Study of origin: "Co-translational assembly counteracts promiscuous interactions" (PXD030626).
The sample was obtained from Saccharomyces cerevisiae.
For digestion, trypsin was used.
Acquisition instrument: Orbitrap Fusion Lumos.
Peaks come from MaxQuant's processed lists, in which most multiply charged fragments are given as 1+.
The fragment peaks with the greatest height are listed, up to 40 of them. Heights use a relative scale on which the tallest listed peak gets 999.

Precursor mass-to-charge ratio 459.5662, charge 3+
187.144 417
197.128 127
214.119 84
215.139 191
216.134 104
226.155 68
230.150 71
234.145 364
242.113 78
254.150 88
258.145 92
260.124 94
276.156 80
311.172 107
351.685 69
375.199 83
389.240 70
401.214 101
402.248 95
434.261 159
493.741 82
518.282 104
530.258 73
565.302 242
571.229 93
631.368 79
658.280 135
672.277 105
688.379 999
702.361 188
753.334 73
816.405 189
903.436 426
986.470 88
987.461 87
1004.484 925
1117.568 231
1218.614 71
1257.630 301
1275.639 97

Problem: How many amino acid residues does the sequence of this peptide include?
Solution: The peptide is 13 residues long.

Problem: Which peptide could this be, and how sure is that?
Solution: TGTLTSNHMTVSK (prob. 0.99)

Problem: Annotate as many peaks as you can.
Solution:
234.15,y2+
434.26,y4+
565.30,y5+
702.36,y6+
351.69,y6++
816.41,y7+
903.44,y8+
1004.48,y9+
1117.57,y10+
1218.61,y11+
1275.64,y12+
260.12,b3+
216.13,y2-H2O+
986.47,y9-H2O+
987.46,y9-NH3+
493.74,y9-H2O++
1257.63,y12-H2O+
242.11,b3-H2O+
187.14,internal TL-CO
197.13,internal TL-H2O
215.14,internal TL